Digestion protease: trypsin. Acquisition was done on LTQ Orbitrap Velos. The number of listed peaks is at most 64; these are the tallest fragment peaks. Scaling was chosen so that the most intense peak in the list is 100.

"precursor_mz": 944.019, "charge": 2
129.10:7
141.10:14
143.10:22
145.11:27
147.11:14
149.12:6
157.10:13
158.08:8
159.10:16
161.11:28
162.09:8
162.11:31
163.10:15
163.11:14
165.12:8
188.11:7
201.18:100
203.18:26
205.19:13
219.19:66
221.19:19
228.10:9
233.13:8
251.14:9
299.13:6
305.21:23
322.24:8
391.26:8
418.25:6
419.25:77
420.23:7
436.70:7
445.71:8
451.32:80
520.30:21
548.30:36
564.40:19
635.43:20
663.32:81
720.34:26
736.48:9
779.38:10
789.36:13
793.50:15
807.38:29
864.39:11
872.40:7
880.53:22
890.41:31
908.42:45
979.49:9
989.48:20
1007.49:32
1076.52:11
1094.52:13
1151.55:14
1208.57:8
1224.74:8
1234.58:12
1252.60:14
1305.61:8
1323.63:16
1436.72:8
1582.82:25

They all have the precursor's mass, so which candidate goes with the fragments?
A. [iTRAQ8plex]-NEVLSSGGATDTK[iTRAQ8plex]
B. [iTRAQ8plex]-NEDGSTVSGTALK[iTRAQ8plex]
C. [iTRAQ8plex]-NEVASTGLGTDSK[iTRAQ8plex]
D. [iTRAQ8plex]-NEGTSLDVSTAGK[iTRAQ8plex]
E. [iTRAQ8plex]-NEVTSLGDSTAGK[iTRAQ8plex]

B, i.e. [iTRAQ8plex]-NEDGSTVSGTALK[iTRAQ8plex]. b and y ions matched in the spectrum: 4 for A, 17 for B, 4 for C, 4 for D and 4 for E.

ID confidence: very strong
Peak labels:
m/z 305.21: intact tag
m/z 391.26: a1
m/z 419.25: b1
m/z 451.32: y1
m/z 520.30: a2
m/z 548.30: b2
m/z 564.40: y2
m/z 635.43: y3
m/z 663.32: b3
m/z 720.34: b4
m/z 736.48: y4
m/z 779.38: a5
m/z 789.36: b5-H2O
m/z 793.50: y5
m/z 807.38: b5
m/z 880.53: y6
m/z 890.41: b6-H2O
m/z 908.42: b6
m/z 979.49: a7
m/z 989.48: b7-H2O
m/z 1007.49: b7
m/z 1076.52: b8-H2O
m/z 1094.52: b8
m/z 1151.55: b9
m/z 1234.58: b10-H2O
m/z 1252.60: b10
m/z 1305.61: b11-H2O
m/z 1323.63: b11